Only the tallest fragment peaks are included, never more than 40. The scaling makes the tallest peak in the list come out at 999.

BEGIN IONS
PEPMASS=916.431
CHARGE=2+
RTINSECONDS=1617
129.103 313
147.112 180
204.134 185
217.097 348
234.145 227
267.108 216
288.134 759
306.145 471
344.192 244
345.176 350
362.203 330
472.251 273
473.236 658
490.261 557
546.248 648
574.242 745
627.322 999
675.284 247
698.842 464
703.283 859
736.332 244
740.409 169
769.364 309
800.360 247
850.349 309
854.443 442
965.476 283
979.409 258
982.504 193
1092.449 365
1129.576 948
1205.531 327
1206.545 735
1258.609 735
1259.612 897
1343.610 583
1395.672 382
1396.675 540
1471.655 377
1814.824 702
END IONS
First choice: FSAMHEFQNLHQQSK 99%
Mods: none | Chemical formula: C80H118N24O24S | Calculated mass: 1830.8472 Da | Intensity explained: 76% | Backbone bonds with an ion: 12 of 14 | From protein: Glycogen [starch] synthase (SMACR_06646, A0A8S8ZZL8) | Species: Sordaria macrospora | Measured neutral mass: 1830.847 Da | Order not fixed by the main ion series: F1-A3
Interpreted peaks:
147.11  y1
234.15  y2
362.20  y3
490.26  y4
627.32  y5
740.41  y6
854.44  y7
982.50  y8
1129.58  y9
1258.61  y10
1395.67  y11
306.15  b3
574.24  b5
703.28  b6
850.35  b7
1092.45  b9
1205.53  b10
129.10  y1-H2O
344.19  y3-H2O
345.18  y3-NH3
472.25  y4-H2O
473.24  y4-NH3
965.48  y8-NH3
217.10  b2-H2O
288.13  b3-H2O
546.25  a5
267.11  internal-HE
1259.61  y10 isotope
1396.68  y11 isotope

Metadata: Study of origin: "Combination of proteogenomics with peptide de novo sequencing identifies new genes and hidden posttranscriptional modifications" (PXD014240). Sample source (organism): Sordaria macrospora. Experimental condition: strain: R19027 (wild type); genotype: wild type; genome: PRJNA391581; material: mycelium; time: 7 days; medium: BMM liquid medium; method: trypsin digestion, pH 8. The enzyme used for digestion was trypsin.